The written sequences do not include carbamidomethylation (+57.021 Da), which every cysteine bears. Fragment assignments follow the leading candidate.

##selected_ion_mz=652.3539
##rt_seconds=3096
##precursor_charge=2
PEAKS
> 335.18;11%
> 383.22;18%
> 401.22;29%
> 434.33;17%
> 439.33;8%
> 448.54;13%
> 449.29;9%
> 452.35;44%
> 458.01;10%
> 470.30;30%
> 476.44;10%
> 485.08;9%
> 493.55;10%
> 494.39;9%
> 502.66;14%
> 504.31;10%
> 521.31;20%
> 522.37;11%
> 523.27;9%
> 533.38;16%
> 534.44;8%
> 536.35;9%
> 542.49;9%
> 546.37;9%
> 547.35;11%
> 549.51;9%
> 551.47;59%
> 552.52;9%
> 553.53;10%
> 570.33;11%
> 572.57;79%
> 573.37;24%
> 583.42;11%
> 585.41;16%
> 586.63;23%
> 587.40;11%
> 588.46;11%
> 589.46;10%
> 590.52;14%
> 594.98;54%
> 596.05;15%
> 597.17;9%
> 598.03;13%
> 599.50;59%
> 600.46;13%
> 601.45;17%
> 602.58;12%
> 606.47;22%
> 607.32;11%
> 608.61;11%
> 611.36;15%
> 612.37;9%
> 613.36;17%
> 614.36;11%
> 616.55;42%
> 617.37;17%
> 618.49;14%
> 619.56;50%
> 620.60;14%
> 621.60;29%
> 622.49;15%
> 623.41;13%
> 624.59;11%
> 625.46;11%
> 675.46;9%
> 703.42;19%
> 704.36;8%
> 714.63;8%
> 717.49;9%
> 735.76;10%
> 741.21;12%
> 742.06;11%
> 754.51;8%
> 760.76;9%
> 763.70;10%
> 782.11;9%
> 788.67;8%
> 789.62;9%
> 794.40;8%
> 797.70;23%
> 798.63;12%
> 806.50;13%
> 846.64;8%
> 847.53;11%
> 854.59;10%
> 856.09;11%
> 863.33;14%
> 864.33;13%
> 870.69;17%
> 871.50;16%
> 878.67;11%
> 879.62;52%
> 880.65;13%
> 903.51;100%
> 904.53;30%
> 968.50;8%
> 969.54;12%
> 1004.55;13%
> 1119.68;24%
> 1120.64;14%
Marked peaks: none
Suggested sequence: not identified

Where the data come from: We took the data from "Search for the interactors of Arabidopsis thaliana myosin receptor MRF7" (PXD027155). Taxon: Arabidopsis thaliana. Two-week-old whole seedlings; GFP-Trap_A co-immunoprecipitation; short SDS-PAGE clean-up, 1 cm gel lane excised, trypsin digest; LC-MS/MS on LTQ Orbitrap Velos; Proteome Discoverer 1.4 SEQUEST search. Sample details: strain: Col-0; material: whole seedlings; genotype: overexpression of GFP-ΔMRF7 (lacking DUF593); treatment: GFP-Trap pull-down; time: 2 weeks; medium: half-strength MS agar; extract: GFP-Trap co-immunoprecipitate, in-gel trypsin digest. Enzymatic digestion was performed using trypsin. Which instrument and fragmentation? LTQ Orbitrap Velos and CID. Low-resolution MS/MS; allow 0.5 m/z on fragment masses.